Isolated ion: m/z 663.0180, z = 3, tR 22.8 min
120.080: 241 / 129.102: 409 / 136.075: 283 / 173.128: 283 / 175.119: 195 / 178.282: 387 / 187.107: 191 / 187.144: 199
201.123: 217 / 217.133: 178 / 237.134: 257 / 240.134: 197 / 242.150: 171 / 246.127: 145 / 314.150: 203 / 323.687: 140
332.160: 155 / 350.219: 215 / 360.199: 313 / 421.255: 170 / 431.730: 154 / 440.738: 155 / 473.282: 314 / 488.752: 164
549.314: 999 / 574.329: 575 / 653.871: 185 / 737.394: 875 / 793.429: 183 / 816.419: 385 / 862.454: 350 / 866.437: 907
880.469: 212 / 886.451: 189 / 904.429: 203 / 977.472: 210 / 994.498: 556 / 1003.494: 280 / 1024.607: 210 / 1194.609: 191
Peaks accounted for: y1 +R = 175.119, y3 +NA = 360.199, y4 +I = 473.282, y5 +T = 574.329, y6 +Y = 737.394, y7 +E = 866.437, y8 +Q = 994.498, y10 +SL = 1194.609, b2 +VH = 237.134, b3 +L = 350.219, b4 +A = 421.255, b5 +Q = 549.314, b6 2+ +P = 323.687, b7 +F = 793.429, b8 +S = 880.469, b8 2+ = 440.738, y8-NH3 = 977.472, y8-H2O 2+ = 488.752, b8-H2O = 862.454, b8-H2O 2+ = 431.730, int SL-CO = 173.128, int SL = 201.123, int LQ = 242.150, int PFS-H2O = 314.150, int PFS = 332.160, imm F = 120.080, imm Y = 136.075
Assignment: VHLAQPFSLQEYTINAR
ID confidence: firm
Modifications: none | Chemical formula: C90H139N25O26 | Theoretical neutral mass: 1986.0323 Da | Taxon: Mus musculus | Residues the ladder does not order: V1-H2, N15-A16

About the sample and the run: This sample is of Mus musculus origin. Conditions of this sample: material: chromatoid body from testis; genotype: control (Smg6 floxed, Ngn3-Cre negative); extract: DDX4 immunoprecipitation (chromatoid body isolation). Digest: trypsin. Spectra were acquired by HCD fragmentation; the instrument was LTQ Orbitrap Elite.